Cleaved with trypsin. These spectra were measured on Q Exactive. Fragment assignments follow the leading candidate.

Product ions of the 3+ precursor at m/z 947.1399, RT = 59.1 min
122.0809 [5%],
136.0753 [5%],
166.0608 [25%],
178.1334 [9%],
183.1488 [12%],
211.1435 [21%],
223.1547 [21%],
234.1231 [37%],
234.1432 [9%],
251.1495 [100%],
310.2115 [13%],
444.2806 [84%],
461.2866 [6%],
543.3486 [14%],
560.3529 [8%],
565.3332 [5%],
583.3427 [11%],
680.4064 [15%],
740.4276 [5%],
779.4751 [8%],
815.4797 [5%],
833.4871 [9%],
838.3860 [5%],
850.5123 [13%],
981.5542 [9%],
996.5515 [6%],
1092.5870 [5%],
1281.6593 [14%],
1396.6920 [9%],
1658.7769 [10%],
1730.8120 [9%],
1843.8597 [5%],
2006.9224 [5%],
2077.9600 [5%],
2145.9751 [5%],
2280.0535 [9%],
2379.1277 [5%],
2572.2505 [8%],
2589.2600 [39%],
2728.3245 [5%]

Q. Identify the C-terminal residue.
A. Lysine, K.

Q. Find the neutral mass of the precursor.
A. That works out to 2838.398 Da: (m/z − 1.00728) × 3.

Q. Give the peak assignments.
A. Imm-Y = 136.0753, int(PL-28) = 183.1488, int(PL) = 211.1435, a2 = 223.1547, y2 = 234.1432, b2 = 251.1495, int(PLV) = 310.2115, y4 = 444.2806, b4 = 461.2866, y5 = 543.3486, b5 = 560.3529, int(PLVTTA) = 583.3427, y6 = 680.4064, y7 = 779.4751, b8-18 = 815.4797, b8 = 833.4871, y8 = 850.5123, y9 = 981.5542, b9 = 996.5515, b10-18 = 1092.5870, y12 = 1281.6593, y13 = 1396.6920, y15 = 1658.7769, b16 = 1730.8120, y17 = 1843.8597, y18 = 2006.9224, y19 = 2077.9600, y21 = 2280.0535, y22 = 2379.1277, y24-17 = 2572.2505, y24 = 2589.2600

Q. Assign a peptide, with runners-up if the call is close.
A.
- LHPLVTTAYNADFDGDQMAVHVPLSK (prob. 0.99)

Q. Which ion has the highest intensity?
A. The peak at m/z 251.1495 is assigned to b2, which represents the first 2 residues (LH), charge 1+.

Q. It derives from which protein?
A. DNA-directed RNA polymerase subunit beta' (rpoC, P0C1T4), residues 438 to 463 (shared; other genes: 2).

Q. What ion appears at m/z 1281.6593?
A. The identity of the m/z 1281.6593 peak is y12: the last 12 residues (GDQMAVHVPLSK), charge 1+.

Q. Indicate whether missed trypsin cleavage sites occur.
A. Missed sites: 0.